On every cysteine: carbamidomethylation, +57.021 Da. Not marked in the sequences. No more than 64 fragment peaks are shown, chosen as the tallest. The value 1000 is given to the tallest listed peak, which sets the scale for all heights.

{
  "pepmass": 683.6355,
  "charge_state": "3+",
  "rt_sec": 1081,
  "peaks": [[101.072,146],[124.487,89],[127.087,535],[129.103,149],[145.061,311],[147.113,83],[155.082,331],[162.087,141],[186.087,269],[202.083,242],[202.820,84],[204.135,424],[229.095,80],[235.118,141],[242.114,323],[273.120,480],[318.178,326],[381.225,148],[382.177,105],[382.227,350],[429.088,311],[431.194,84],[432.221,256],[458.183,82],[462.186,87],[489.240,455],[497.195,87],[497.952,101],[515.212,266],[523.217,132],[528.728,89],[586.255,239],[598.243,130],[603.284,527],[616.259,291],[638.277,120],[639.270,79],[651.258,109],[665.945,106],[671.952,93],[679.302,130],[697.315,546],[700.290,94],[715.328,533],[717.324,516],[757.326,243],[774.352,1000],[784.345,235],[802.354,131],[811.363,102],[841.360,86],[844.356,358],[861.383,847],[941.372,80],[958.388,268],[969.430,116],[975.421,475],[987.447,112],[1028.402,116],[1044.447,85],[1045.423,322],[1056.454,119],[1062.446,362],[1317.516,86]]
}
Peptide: GPSGTDTVSGQSNSGNNGNNGK, 99%
Source protein: Trinucleotide repeat-containing gene 6B protein (TNRC6B, Q9UPQ9)
Residues: 430-451
Taxon: Homo sapiens
Neutral mass: 2047.885 Da
Stretches of unproven order: G1-P2, G4-D6, G10-Q11
What each peak is:
mz,ion
101.07,imm Q
127.09,a2
129.10,y1-H2O
145.06,int SG
147.11,y1
155.08,b2
186.09,int GQ
202.08,int SN
204.14,y2
229.10,int NN
242.11,b3
273.12,int SGQ
318.18,y3
382.18,b5-H2O
431.19,y9++
432.22,y4
489.24,y5
497.20,b6-H2O
515.21,b6
523.22,y11-NH3++
586.26,y6-NH3
598.24,b7-H2O
603.28,y6
616.26,b7
697.32,b8-H2O
715.33,b8
717.32,y7
757.33,y8-NH3
774.35,y8
784.35,b9-H2O
802.35,b9
841.36,b10-H2O
844.36,y9-NH3
861.38,y9
958.39,y10-NH3
969.43,b11-H2O
975.42,y10
987.45,b11
1044.45,y11-H2O
1045.42,y11-NH3
1056.45,b12-H2O
1062.45,y11

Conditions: Taxonomy: Homo sapiens. Recorded for this sample: strain: HEK293T; medium: DMEM with 10% fetal calf serum and 2 mM glutamine; method: Q Exactive, HCD, label-free. Proteolysis was carried out with trypsin. Method used for fragmentation: HCD.